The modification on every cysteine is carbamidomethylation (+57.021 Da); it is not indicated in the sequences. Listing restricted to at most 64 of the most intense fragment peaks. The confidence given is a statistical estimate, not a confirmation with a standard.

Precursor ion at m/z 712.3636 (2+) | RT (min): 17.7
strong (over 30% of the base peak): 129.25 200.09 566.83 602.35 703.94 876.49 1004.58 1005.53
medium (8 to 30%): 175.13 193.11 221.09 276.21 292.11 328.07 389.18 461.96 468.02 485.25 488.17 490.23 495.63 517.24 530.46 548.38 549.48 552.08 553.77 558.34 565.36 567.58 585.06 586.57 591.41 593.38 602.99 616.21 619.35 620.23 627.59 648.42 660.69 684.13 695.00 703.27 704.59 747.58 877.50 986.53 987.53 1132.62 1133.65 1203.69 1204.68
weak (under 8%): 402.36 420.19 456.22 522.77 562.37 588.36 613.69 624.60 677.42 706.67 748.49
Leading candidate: GYAKQEQETLTR (prob. 0.99)
Formula: C60H98N18O22 | Error: +1.6 ppm | Intensity explained: 52% | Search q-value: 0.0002
Labelled peaks: 175.13 is y1; 193.11 is a2; 221.09 is b2; 276.21 is y2; 292.11 is b3; 389.18 is y3; 402.36 is b4-H2O; 420.19 is b4; 490.23 is y4; 548.38 is b5; 566.83 is y9^2; 602.35 is y10^2 or y5-NH3; 619.35 is y5; 620.23 is y5 M+1; 677.42 is b6; 684.13 is y11^2; 703.27 is precursor-H2O^2; 876.49 is y7; 877.50 is y7 M+1; 986.53 is y8-H2O; 1004.58 is y8; 1005.53 is y8 M+1; 1132.62 is y9; 1133.65 is y9 M+1; 1203.69 is y10; 1204.68 is y10 M+1

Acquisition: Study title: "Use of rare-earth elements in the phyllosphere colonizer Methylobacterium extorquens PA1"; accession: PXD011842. Organism of origin: Methylorubrum extorquens PA1. Digestion of the proteins employed trypsin. Note that the data were acquired on Orbitrap Fusion with HCD fragmentation. Fragments were measured at unit resolution, so match them within 0.5 m/z.